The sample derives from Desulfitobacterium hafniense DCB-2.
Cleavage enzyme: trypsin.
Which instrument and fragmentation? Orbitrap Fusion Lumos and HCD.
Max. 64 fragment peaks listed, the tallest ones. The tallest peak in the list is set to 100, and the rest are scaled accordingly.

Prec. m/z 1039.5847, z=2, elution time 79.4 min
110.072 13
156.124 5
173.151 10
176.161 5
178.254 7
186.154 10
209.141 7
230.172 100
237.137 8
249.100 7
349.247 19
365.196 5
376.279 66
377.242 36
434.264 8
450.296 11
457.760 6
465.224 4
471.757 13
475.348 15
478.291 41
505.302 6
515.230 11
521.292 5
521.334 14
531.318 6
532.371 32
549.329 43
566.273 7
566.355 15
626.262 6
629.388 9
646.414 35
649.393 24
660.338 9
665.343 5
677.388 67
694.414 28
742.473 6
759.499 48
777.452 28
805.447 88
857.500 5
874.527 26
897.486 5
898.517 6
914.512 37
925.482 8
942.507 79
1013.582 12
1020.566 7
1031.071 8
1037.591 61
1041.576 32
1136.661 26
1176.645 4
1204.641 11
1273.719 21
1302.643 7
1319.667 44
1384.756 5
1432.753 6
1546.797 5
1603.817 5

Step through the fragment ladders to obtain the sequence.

The neutral mass is 2077.155 Da for the 2+ precursor at m/z 1039.5847.

With water plus a proton (19.018) as the starting point, the y ladder from the C-terminus reads:
y1 376.279: +357.261 = K(+229.16)
y2 475.348: +99.069 = V
y3 532.371: +57.023 = G
y4 646.414: +114.043 = N
y5 759.499: +113.085 = L/I
y6 874.527: +115.028 = D
y7 1037.591: +163.064 = Y
y8 1136.661: +99.070 = V
y9 1273.719: +137.058 = H
Beyond the last y ion, up to the whole peptide (MH+): 804.44 = residues not identified by this step

b ladder, starting at 1.007 for a proton, read from the N-terminus:
b1 377.242: +376.235 = F with the terminal +229.16
b2 478.291: +101.049 = T
b3 549.329: +71.038 = A
b4 677.388: +128.059 = Q
b5 805.447: +128.059 = Q
b6 942.507: +137.060 = H
b7 1041.576: +99.069 = V
b8 1204.641: +163.065 = Y
b9 1319.667: +115.026 = D
b10 1432.753: +113.086 = L/I
b11 1546.797: +114.044 = N
b12 1603.817: +57.020 = G
Last b -> MH+ - H2O (whole peptide): 456.33 = a gap (could be K(+229.16) + V, in either order)

The peptide that matches is (+229.16)-FTAQQHVYDINGVK(+229.16), with a calculated mass of 2077.136 Da. The steps do not tell L from I, so the letters chosen there are not shown by the ladders.

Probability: 99%
Ions assigned: 230.172 [intact tag], 805.447 [b5], 942.507 [b6], 677.388 [b4], 376.279 [y1], 1037.591 [y7], 759.499 [y5], 1319.667 [b9], 549.329 [b3], 478.291 [b2], 914.512 [a6], 377.242 [b1], 646.414 [y4], 532.371 [y3], 1041.576 [b7], 777.452 [a5], 874.527 [y6], 1136.661 [y8], 649.393 [a4], 1273.719 [y9], 349.247 [a1], 475.348 [y2], 521.334 [a3], 110.072 [imm(H)], 1013.582 [a7], 1204.641 [b8], 450.296 [a2], 515.230 [internal HVYD], 660.338 [b9++], 629.388 [y4-NH3], 237.137 [internal HV], 1031.071 [precursor-NH3++], 925.482 [b6-NH3], 209.141 [internal HV-CO], 1302.643 [b9-NH3], 1020.566 [y7-NH3], 1432.753 [b10], 531.318 [b3-H2O], 742.473 [y5-NH3], 1603.817 [b12], 1546.797 [b11], 857.500 [y6-NH3], 521.292 [b7++], 365.196 [internal QHV], 1384.756 [y10-NH3], 465.224 [internal AQQH], 1176.645 [a8]